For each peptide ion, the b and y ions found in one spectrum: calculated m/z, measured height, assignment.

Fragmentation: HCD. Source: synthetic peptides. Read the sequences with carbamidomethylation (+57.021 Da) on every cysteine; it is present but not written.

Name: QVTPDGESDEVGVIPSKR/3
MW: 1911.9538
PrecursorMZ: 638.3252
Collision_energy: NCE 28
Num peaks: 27
175.119 7 y1
228.134 18 b2
244.153 10 y4^2
300.695 5 y5^2
329.182 13 b3
350.229 1 y6^2
378.740 13 y7^2
390.246 4 y3
428.274 9 y8^2
487.299 84 y4
593.825 4 y11^2
600.383 31 y5
658.346 1 y12^2
686.857 21 y13^2
699.451 11 y6
727.326 2 b7
744.370 16 y14^2
756.473 64 y7
792.897 100 y15^2
843.421 58 y16^2
855.541 11 y8
892.955 2 y17^2
929.385 1 b9
984.584 4 y9
1058.427 6 b10
1099.611 3 y10
1186.643 5 y11

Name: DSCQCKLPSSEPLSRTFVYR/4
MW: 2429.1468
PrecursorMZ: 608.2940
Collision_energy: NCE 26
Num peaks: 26
175.119 3 y1
203.066 2 b2
363.097 2 b3
380.217 4 y9^3
390.144 11 b6^2
446.686 6 b7^2
491.155 2 b4
495.213 1 b8^2
513.604 44 y13^3
538.729 2 b9^2
551.298 5 y14^3
569.822 24 y9^2
593.997 3 y15^3
634.343 4 y10^2
646.766 2 b11^2
647.340 4 y16^3
651.186 7 b5
677.859 13 y11^2
685.367 4 y5
690.026 3 y17^3
721.375 19 y12^2
743.370 13 y18^3
769.902 100 y13^2
779.281 10 b6
826.444 3 y14^2
892.365 10 b7

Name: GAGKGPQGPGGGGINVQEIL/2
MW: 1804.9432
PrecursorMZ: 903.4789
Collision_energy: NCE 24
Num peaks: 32
132.102 4 y1
245.186 7 y2
314.182 7 b4
371.204 14 b5
374.229 5 y3
468.257 6 b6
502.287 14 y4
596.315 23 b7
601.356 2 y5
603.305 4 b15^2
652.839 17 b16^2
653.337 20 b8
715.398 3 y6
716.868 29 b17^2
750.389 3 b9
781.390 100 b18^2
807.411 5 b10
837.932 77 b19^2
839.450 10 y18^2
864.432 6 b11
874.968 2 y19^2
921.454 5 b12
978.475 4 b13
1091.559 16 b14
1153.621 8 y12
1205.602 13 b15
1210.643 14 y13
1304.671 33 b16
1432.729 11 b17
1435.754 3 y15
1492.775 5 y16
1561.772 4 b18

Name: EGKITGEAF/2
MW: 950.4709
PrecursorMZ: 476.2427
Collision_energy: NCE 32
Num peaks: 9
166.086 100 y1
187.071 6 b2
237.123 27 y2
315.166 3 b3
428.250 5 b4
529.298 4 b5
586.320 2 b6
715.362 8 b7
786.399 8 b8

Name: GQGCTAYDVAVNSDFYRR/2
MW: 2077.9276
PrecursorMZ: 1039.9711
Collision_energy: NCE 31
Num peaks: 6
175.119 38 y1
613.817 100 y10^2
641.352 62 y4
853.315 25 b8
947.431 25 y16^2
1226.628 50 y10

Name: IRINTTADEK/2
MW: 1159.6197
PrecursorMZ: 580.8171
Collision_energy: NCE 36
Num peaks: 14
147.113 28 y1
270.192 6 b2
276.155 27 y2
391.182 6 y3
462.219 4 y4
497.319 4 b4
563.267 2 y5
598.367 5 b5
699.415 7 b6
770.452 12 b7
778.358 2 y7
885.479 100 b8
891.442 4 y8
1014.521 14 b9

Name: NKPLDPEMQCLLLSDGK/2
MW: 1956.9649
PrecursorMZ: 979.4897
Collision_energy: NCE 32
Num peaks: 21
147.113 43 y1
204.134 88 y2
243.145 65 b2
319.161 43 y3
340.198 8 b3
406.193 100 y4
453.282 10 b4
519.277 60 y5
568.309 65 b5
632.361 50 y6
663.813 8 b11^2
695.839 20 y12^2
745.445 15 y7
753.352 10 y13^2
858.421 40 y15^2
905.476 32 y8
922.468 15 y16^2
1033.535 15 y9
1390.671 92 y12
1505.697 20 y13
1552.786 10 b13

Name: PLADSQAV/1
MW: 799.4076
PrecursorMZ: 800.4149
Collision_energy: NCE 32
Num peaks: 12
118.086 3 y1
189.123 1 y2
211.144 55 b2
282.181 42 b3
317.182 4 y3
397.208 100 b4
404.214 7 y4
484.240 22 b5
519.241 1 y5
590.278 3 y6
612.299 29 b6
683.336 25 b7